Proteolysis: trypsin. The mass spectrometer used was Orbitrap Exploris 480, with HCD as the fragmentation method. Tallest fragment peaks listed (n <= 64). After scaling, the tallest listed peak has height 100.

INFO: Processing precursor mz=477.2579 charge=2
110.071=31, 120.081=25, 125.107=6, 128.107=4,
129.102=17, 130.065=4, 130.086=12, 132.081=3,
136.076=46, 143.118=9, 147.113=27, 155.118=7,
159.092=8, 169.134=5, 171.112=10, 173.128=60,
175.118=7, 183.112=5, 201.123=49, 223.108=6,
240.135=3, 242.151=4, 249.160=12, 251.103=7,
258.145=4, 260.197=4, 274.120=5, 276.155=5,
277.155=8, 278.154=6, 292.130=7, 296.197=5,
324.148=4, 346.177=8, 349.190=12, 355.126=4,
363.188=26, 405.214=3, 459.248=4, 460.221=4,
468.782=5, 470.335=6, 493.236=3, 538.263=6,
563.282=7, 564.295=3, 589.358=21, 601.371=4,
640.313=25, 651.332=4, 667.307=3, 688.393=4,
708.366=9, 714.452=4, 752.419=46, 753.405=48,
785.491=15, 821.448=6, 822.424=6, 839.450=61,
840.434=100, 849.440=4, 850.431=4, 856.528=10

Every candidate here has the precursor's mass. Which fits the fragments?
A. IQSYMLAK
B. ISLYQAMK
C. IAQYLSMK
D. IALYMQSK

Select B (ISLYQAMK).

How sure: probable
Fragment assignments: 129.10: y(1)-H2O, 130.09: y(1)-NH3, 136.08: Imm-Y, 147.11: y(1), 173.13: a(2), 183.11: b(2)-H2O, 201.12: b(2), 249.16: internal LY-CO, 277.16: internal LY, 278.15: y(2), 292.13: internal YQ, 296.20: b(3)-H2O, 349.19: y(3), 405.21: internal LYQ, 460.22: y(4)-NH3, 640.31: y(5), 822.42: y(7)-H2O, 840.43: y(7)